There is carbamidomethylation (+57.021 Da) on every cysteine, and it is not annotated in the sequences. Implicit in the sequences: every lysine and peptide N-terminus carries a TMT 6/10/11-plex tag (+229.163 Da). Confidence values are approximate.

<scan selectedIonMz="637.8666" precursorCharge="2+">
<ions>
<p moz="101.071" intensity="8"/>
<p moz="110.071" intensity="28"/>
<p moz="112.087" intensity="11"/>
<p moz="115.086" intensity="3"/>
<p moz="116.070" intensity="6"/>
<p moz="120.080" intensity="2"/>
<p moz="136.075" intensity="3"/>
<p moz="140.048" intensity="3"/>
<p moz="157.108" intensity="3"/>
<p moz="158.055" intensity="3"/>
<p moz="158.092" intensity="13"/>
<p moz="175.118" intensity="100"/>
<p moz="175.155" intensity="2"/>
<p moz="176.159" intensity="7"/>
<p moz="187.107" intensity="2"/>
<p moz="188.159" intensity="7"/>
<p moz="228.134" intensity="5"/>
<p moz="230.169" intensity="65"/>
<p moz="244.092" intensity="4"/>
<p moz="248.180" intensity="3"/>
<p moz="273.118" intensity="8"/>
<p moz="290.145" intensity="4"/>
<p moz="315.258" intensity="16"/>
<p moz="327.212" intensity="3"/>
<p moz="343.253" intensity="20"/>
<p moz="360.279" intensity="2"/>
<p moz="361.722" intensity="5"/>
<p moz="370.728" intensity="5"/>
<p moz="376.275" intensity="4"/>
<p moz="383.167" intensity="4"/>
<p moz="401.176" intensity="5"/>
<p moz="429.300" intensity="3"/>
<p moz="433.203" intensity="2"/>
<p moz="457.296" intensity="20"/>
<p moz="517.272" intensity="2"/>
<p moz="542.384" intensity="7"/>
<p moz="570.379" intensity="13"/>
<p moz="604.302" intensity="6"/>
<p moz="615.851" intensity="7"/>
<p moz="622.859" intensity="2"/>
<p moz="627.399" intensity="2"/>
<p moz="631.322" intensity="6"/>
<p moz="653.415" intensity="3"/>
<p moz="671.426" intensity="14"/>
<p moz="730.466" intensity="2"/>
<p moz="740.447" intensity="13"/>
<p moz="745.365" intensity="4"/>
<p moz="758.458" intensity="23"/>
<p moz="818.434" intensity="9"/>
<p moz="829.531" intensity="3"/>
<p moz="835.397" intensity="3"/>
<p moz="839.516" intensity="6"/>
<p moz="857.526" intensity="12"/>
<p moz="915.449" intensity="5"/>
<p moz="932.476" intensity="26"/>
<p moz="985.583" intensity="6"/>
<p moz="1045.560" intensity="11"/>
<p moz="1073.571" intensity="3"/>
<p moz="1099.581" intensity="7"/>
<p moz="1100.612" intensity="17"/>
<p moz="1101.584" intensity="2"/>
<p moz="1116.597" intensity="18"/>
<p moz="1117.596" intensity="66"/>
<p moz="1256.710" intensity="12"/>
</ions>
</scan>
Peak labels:
101.071  Q immonium
112.087  R-NH3 immonium
157.108  y1-H2O
158.092  y1-NH3
175.118  y1
187.107  SV internal
228.134  NL internal
230.169  cleaved tag
244.092  QD internal
273.118  y2-NH3
290.145  y2
315.258  a1
343.253  b1
401.176  y3-NH3
429.300  a2
457.296  b2
517.272  y4
542.384  a3
570.379  b3
604.302  y5
653.415  b4-H2O
671.426  b4
730.466  a5
740.447  b5-H2O
758.458  b5
818.434  y7
829.531  a6
839.516  b6-H2O
857.526  b6
915.449  y8-NH3
932.476  y8
985.583  b7
1100.612  b8
Proposed peptides:
- LNLTSVQDR (prob. 0.99)
Mods: only the fixed ones | Molecular formula: C51[13C]4H96N15[15N]O18 | Monoisotopic mass: 1273.7193 Da | Precursor mass error: -0.5 ppm | Cleavages seen: 8 of 8 | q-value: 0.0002 | Organism: Nematostella vectensis

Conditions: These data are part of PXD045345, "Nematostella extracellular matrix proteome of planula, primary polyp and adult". The sample analysed here came from Nematostella vectensis. Experimental condition: material: decellularized mesoglea (extracellular matrix). The sample was digested using trypsin. Spectra were acquired on Q Exactive.